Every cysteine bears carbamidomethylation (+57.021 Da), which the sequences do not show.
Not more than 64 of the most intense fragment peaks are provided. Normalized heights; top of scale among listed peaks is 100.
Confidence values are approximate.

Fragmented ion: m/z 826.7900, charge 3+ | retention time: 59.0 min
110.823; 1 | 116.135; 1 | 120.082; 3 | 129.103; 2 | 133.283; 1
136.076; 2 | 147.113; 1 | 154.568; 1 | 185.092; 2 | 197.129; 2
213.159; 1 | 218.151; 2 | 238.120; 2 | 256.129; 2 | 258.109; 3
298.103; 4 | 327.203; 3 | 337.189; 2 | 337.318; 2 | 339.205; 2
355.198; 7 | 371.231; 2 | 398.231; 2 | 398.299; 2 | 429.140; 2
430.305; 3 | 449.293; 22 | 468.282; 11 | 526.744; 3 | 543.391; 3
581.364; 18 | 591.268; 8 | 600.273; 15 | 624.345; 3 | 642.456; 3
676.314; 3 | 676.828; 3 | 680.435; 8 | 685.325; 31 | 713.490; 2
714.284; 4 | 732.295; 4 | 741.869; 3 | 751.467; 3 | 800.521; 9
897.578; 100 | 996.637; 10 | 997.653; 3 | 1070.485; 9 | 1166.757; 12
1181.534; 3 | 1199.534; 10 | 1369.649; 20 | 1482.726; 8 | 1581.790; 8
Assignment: EADMERPLQELGLVPSAVLIVAK
Confidence: 90%
Modified residues: none
Chemical formula: C110H188N28O34S
Theoretical neutral mass: 2477.3563 Da
Mass error: -3.3 ppm
Explained intensity: 90%
Backbone bonds with an ion: 14 of 22
Protein match: UBX domain-containing protein 1 (UBXN1, Q04323)
Protein positions: 271-293
Neutral mass: 2477.348 Da
Fragment matches:
147.113  y1
218.151  y2
430.305  y4
543.391  y5
642.456  y6
713.490  y7
800.521  y8
897.578  y9
449.293  y9++
996.637  y10
1166.757  y12
732.295  b6
1070.485  b9
1199.534  b10
600.273  b10++
1369.649  b12
685.325  b12++
1482.726  b13
741.869  b13++
1581.790  b14
129.103  y1-H2O
298.103  b3-H2O
429.140  b4-H2O
714.284  b6-H2O
526.744  b9-H2O++
1181.534  b10-H2O
591.268  b10-H2O++
676.314  b12-H2O++
185.092  int. PS
197.129  int. VP
213.159  int. LV
238.120  int. PSA-H2O
256.129  int. PSA
258.109  int. QE
339.205  int. PLQ
355.198  int. VPSA
371.231  int. SAVL
468.282  int. PSAVL
581.364  int. PSAVLI

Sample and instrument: The sample was prepared from Homo sapiens. Peptides were fragmented with HCD.